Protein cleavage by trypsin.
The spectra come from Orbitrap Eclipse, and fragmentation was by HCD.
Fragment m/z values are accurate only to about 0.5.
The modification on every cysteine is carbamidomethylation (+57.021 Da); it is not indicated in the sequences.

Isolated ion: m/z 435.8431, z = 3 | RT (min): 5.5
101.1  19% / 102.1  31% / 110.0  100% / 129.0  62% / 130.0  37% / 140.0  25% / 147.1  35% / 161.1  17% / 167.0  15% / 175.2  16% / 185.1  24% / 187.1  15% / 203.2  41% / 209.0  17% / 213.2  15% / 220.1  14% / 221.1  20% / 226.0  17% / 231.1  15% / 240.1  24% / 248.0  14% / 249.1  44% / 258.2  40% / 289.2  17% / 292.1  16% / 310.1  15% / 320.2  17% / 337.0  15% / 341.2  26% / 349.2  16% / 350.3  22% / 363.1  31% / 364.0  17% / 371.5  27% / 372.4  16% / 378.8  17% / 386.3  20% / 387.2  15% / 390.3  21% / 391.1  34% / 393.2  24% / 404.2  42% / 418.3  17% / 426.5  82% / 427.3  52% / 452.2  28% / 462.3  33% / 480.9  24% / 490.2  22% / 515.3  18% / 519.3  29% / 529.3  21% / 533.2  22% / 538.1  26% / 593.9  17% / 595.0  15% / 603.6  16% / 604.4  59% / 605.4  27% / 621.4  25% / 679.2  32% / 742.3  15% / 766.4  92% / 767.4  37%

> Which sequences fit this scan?
TEDGHSCGASRE
Chance of being right: 99%
Other candidates: none in contention

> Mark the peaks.
110.0 (immonium H); 766.4 (y7+); 203.2 (a2+); 767.4 (y7+ isotope); 391.1 (y3+); 462.3 (y4+); 679.2 (y6+); 519.3 (y5+); 452.2 (y8++); 480.9 (y9++); 231.1 (b2+)

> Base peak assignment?
The ion observed at m/z 110.0 is immonium H. It represents the immonium ion of histidine.

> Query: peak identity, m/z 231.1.
m/z 231.1 is due to b2+, that is, the first 2 residues (TE), charge 1+.

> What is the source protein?
Putative ribosome-binding factor A, mitochondrial (RBFA, Q8N0V3), residues 332 to 343.

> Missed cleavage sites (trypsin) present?
1; cleavage was missed after R11.